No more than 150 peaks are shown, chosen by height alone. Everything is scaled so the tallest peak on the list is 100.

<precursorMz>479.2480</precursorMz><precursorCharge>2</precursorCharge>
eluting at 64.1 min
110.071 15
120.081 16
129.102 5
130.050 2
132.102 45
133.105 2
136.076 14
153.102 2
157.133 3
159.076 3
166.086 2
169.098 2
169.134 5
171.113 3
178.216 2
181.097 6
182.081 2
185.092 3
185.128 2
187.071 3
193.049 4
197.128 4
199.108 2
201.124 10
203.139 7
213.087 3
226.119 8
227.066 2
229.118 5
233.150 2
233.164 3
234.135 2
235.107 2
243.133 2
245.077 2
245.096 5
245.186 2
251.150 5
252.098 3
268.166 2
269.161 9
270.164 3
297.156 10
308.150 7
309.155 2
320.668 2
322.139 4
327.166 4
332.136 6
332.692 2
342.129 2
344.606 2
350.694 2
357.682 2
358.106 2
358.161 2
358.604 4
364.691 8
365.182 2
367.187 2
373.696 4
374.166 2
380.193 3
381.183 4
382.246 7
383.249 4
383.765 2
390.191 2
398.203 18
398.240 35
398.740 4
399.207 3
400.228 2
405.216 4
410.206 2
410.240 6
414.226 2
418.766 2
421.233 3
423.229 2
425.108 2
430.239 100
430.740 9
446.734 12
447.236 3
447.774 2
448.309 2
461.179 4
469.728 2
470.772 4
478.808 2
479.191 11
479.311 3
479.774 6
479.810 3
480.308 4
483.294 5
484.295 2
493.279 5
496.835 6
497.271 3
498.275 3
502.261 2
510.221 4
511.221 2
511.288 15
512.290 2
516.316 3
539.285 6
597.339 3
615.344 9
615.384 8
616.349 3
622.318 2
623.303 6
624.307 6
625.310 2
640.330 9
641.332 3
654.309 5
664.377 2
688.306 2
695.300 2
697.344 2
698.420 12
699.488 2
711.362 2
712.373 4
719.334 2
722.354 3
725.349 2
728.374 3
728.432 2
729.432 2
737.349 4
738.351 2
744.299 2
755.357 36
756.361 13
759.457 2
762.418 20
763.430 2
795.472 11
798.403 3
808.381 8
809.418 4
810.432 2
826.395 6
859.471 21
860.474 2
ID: TPQALEDAL
Probability correct: 99%
Modifications: none
Elemental formula: C41H68N10O16
Theoretical neutral mass: 956.4815 Da
Error: -0.0 ppm
Backbone bonds with an ion: 7 of 8
Organism: Homo sapiens
Observed mass: 956.481 Da
Order taken from the database: T1-P2
Ion assignments:
132.102 y1
133.105 y1 13C
171.113 a2
181.097 b2-H2O
185.128 y2-H2O
199.108 b2
203.139 y2
297.156 int(PQA)
327.166 b3
358.161 int(LED)
380.193 b4-H2O
398.203 b4
399.207 b4 13C
410.240 int(PQAL)
483.294 a5
484.295 a5 13C
493.279 b5-H2O
511.288 b5
512.290 b5 13C
539.285 int(PQALE)
622.318 b6-H2O
623.303 b6-NH3
640.330 b6
641.332 b6 13C
654.309 int(PQALED)
737.349 b7-H2O
738.351 b7-H2O 13C
755.357 b7
756.361 b7 13C
798.403 a8
808.381 b8-H2O
826.395 b8

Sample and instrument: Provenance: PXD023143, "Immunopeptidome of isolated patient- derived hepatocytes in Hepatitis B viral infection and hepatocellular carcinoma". organism=Homo sapiens. The sample: extract: HLA-I bound peptides (immunoprecipitation). No protease digestion was performed before the peptides were measured. Acquisition: HCD on Orbitrap Fusion Lumos.